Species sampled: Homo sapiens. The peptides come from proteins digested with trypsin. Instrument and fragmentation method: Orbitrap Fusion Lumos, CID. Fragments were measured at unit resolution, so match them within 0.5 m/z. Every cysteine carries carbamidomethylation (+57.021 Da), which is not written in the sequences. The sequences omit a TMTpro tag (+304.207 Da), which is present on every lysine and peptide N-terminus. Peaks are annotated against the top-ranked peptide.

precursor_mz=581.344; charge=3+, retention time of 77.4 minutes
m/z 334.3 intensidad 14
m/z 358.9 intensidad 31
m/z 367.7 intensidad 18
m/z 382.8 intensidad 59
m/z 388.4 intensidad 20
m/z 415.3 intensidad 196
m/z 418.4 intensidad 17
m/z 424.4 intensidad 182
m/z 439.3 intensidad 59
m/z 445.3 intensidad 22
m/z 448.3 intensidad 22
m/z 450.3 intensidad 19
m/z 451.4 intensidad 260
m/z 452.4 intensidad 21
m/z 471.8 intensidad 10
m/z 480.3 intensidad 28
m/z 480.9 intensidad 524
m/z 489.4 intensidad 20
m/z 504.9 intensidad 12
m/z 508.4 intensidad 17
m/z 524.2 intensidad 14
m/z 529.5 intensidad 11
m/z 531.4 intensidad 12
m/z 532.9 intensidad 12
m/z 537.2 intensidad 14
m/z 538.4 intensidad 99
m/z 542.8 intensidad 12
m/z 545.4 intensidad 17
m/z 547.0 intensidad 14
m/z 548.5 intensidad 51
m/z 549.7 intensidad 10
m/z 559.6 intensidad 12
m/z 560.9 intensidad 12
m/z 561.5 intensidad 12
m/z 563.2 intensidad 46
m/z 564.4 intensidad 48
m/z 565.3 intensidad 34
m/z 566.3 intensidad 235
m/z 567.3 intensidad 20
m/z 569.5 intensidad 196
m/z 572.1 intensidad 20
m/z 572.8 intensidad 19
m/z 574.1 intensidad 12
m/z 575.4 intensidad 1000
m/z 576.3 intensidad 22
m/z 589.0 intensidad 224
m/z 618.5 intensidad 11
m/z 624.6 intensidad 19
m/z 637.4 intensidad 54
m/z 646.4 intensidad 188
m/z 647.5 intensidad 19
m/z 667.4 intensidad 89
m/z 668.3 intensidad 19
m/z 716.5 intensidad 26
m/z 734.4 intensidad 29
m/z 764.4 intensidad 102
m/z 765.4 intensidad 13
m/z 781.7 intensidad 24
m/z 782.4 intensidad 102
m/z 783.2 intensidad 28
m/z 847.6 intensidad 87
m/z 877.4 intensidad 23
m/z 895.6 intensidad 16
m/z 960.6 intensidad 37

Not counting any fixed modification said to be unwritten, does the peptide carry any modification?
Modifications to report: none.

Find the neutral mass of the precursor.
By the relation M = (m/z − 1.00728) × 3, M is 1741.010 Da.

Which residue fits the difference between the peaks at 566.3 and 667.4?
The separation is 101.1, consistent with threonine (T) at residue mass 101.0.

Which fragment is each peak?
* 358.9 = b5-H2O++
* 415.3 = b6-H2O++
* 424.4 = b6++
* 439.3 = y5-H2O++
* 448.3 = y5++
* 451.4 = y1
* 452.4 = y1 isotope
* 480.9 = b7++
* 489.4 = b2
* 538.4 = b8++
* 566.3 = y2
* 567.3 = y2 isotope
* 575.4 = prec-H2O+++
* 589.0 = b9++
* 637.4 = b10-H2O++
* 646.4 = b10++
* 667.4 = y3
* 668.3 = y3 isotope
* 734.4 = b5
* 764.4 = y4-H2O
* 765.4 = y4-H2O isotope
* 782.4 = y4
* 783.2 = y4 isotope
* 847.6 = b6
* 960.6 = b7

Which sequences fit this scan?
{"LASASLLDTDK": "almost certain"}

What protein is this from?
Protein AATF (AATF, Q9NY61), residues 59 to 69.